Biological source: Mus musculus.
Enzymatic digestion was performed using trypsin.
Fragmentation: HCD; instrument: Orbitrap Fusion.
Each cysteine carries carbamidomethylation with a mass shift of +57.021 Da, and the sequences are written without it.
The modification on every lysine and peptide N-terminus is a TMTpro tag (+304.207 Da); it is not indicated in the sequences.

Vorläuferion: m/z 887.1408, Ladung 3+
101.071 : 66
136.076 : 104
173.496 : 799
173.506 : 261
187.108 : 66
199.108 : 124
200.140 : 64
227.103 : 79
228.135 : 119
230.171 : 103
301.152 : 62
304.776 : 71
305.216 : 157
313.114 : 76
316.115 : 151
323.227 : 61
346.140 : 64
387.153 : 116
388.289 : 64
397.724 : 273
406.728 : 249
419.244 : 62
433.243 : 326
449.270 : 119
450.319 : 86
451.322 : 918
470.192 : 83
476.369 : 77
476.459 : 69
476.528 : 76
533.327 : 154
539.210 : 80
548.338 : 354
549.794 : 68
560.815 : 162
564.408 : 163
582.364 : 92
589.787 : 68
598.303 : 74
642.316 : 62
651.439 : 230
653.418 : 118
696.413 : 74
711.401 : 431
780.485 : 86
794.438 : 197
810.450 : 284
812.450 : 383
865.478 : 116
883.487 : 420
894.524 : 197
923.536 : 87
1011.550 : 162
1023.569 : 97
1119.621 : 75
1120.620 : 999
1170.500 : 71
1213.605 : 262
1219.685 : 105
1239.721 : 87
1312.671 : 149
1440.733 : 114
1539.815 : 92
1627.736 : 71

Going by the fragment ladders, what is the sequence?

The precursor at m/z 887.1408, charge 3+, has a neutral mass of 2658.401 Da.

y-ion series, C-terminus onward, starting at 19.018 (water plus a proton):
y1 451.322: +432.304 = K(+304.21)
y2 564.408: +113.086 = L/I
y3 651.439: +87.031 = S
y4 780.485: +129.046 = E
y5 894.524: +114.039 = N
y6 1023.569: +129.045 = E
y7 1120.620: +97.051 = P
y8 1219.685: +99.065 = V
Step from the final y ion to the whole peptide (MH+): 1439.72 = unidentified residues

Series: b; read from: N-terminus; start: a proton (1.007):
b2 449.270: +448.263 = a gap that could be G + S, after taking off the terminal +304.21
b3 548.338: +99.068 = V
b4 711.401: +163.063 = Y
b5 812.450: +101.049 = T
b6 883.487: +71.037 = A
b7 1011.550: +128.063 = Q
b9 1213.605: +202.055 = a gap that could be D + S
b10 1312.671: +99.066 = V
b11 1440.733: +128.062 = Q
b12 1539.815: +99.082 = V

These steps get as far as {448.263}VYTAQ{202.055}VQVPENESLK, leaving the gaps open. Leu and Ile weigh the same, so both are written L.

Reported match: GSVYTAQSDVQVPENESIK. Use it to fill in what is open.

448.263: (+304.21)-GS, 448.261 by calculation
202.055: SD, 202.059 by calculation
The peptide's calculated mass is 2658.400 Da.

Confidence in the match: near certain
What each peak is: y7 (1120.62) | y1 (451.32) | b4 (711.40) | b6 (883.49) | b5 (812.45) | b3 (548.34) | b9 (1213.61) | y3 (651.44) | b5-H2O (794.44) | y5 (894.52) | y2 (564.41) | y7²⁺ (560.82) | b7 (1011.55) | intact tag (305.22) | b10 (1312.67) | int(PE-CO) (199.11) | int(VQ) (228.14) | b2 (449.27) | b6-H2O (865.48) | b11 (1440.73) | y8 (1219.69) | Imm-Y (136.08) | y6 (1023.57) | b12 (1539.82) | y4 (780.49) | int(PENE) (470.19) | int(PE) (227.10) | int(SV) (187.11) | Imm-Q (101.07) | int(VQ-CO) (200.14) | int(TAQ) (301.15)